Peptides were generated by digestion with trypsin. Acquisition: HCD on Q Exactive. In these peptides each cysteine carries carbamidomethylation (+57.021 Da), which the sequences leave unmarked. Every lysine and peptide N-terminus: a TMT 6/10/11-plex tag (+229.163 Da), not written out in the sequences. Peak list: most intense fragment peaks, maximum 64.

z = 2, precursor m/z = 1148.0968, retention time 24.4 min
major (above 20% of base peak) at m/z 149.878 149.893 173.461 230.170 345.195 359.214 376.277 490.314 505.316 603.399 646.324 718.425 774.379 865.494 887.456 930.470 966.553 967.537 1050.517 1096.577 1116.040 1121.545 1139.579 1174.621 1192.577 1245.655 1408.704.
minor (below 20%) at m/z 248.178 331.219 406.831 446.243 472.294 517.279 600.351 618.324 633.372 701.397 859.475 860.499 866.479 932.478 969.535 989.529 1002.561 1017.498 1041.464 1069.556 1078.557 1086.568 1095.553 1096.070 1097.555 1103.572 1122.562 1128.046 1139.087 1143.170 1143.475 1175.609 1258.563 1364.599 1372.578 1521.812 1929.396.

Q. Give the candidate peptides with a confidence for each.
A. DTAEQIYAANENLQEK - confident

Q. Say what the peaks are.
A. intact tag 230.170, b1 345.195, y1 376.277, b2 446.243, y2 505.316, b3 517.279, a4 618.324, y3 633.372, b4 646.324, b5 774.379, y5 860.499, b6 887.456, y6 989.529, b7 1050.517, y7-17 1086.568, y7 1103.572, p-18^2 1139.087, p-17^2 1139.579, y8 1174.621, y9 1245.655, y10 1408.704, y11 1521.812

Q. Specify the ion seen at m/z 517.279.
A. The peak at m/z 517.279 belongs to b3, i.e. the first 3 residues (DTA), charge 1+.

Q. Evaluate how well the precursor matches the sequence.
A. m/z (calc) = 1148.0971; error = -0.2 ppm.

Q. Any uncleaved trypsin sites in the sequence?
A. Count: 0.